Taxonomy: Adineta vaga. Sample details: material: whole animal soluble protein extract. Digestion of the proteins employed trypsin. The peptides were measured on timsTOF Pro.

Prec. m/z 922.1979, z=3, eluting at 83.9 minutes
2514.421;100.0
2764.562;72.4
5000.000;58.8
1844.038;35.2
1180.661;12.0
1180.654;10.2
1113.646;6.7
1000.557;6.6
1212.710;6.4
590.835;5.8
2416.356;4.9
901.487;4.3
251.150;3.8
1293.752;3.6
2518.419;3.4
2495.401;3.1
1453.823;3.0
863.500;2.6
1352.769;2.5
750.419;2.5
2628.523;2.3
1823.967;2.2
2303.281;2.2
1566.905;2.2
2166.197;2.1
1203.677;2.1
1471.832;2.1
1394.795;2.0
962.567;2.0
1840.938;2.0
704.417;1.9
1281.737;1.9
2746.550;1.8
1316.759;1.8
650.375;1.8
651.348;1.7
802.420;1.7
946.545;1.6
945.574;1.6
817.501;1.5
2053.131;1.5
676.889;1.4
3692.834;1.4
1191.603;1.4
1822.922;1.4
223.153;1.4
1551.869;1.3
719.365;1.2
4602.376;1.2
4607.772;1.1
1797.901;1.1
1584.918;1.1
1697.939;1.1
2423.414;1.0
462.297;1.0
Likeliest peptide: HLPPQTQVVLVSATLPHEILEITTK [near certain, 99%]
PTMs: none
Formula: C126H210N32O37
Mass error: +6.7 ppm
Explained intensity: 63%
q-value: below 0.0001
Order not fixed by the main ion series: H1-L2, P3-Q7, P16-H17, L20-E21, T23-K25
Marked peaks: 223.153 (a2); 251.150 (b2); 462.297 (y4); 590.835 (y10²⁺); 650.375 (b12²⁺); 651.348 (PPQTQV internal); 676.889 (b13-H2O²⁺); 704.417 (y6); 802.420 (b7); 817.501 (y7); 901.487 (b8); 946.545 (y8); 1000.557 (b9); 1113.646 (b10); 1180.654 (y10); 1212.710 (b11); 1281.737 (b12-H2O); 1293.752 (y11); 1352.769 (b13-H2O); 1394.795 (y12); 1453.823 (b14-H2O); 1471.832 (b14); 1566.905 (b15-H2O); 1584.918 (b15); 2303.281 (b21); 2416.356 (b22); 2514.421 (y23); 2764.562 (precursor)